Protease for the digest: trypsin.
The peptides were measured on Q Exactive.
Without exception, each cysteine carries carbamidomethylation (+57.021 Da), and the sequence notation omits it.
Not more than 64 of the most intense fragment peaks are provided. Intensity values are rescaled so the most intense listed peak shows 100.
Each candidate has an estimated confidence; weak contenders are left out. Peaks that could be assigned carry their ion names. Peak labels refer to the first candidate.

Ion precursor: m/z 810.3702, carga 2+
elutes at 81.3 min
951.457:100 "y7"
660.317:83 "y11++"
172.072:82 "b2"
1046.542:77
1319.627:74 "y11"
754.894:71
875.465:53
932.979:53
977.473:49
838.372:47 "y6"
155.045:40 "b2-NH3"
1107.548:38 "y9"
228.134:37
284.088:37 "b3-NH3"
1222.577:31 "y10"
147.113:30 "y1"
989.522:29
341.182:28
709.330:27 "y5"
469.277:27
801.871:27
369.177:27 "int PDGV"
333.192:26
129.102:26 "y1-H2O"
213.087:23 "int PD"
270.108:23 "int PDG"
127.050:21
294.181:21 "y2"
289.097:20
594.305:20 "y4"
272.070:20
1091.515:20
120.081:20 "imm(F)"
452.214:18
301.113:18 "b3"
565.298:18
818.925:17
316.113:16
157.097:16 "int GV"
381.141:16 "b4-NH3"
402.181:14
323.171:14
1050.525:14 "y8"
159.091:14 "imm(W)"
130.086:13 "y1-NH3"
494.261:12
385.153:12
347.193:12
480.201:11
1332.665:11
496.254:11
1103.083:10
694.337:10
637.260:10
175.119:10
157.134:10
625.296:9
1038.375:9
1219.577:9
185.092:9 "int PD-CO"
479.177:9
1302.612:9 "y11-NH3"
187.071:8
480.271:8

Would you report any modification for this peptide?
Nope.

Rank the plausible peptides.
GNEPDGVLEDNWFK
Reliability: near certain, 99%
Likely also present: QCLQNPWEAFAEK/2 at m/z 810.87, with 289.097 = b2, 347.193 = y3, 402.181 = b3, 494.261 = y4, 565.298 = y5, 694.337 = y6, 977.473 = y8, 1091.515 = y9, 1219.577 = y10, 1332.665 = y11